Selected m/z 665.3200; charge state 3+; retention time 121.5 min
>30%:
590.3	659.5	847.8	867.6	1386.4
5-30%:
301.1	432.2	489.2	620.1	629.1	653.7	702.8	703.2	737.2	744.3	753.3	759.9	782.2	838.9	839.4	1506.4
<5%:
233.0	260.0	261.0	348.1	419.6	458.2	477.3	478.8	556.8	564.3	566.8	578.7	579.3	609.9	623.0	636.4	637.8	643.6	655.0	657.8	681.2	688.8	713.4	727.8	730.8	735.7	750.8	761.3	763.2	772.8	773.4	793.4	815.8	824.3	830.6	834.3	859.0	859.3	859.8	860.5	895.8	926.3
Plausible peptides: {"FLSQPFHVAETFTGMPGK": 0.99}
Modifications: none; Formula: C93H136N22O25S; Error: -19.3 ppm; Bonds covered: 9 of 17; Protein match: ATP synthase subunit beta (atpD, K0NN55); Residues: 408-425; Neutral mass: 1992.938 Da
Annotated peaks: 261.0 b2, 301.1 y3, 348.1 b3, 432.2 y4, 458.2 b4-H2O, 489.2 y5, 590.3 y6, 629.1 b11++ or y12-H2O++, 637.8 y12++, 659.5 precursor-H2O+++, 702.8 b12++ or y13-NH3++, 737.2 y7, 744.3 b13-H2O++, 753.3 b13++, 759.9 y14++, 782.2 b14++, 824.3 y15++, 838.9 b15-NH3++ or b15-H2O++, 839.4 b7-H2O, 847.8 b15++, 867.6 y16++

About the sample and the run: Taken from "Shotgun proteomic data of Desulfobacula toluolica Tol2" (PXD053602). The sample under study is from Desulfobacula toluolica Tol2. Sample conditions: strain: Tol2; material: cells. The protease here was trypsin. What were the spectra measured on? Bruker Daltonics amaZon series. Fragment masses are of low resolution, good to about 0.5 m/z.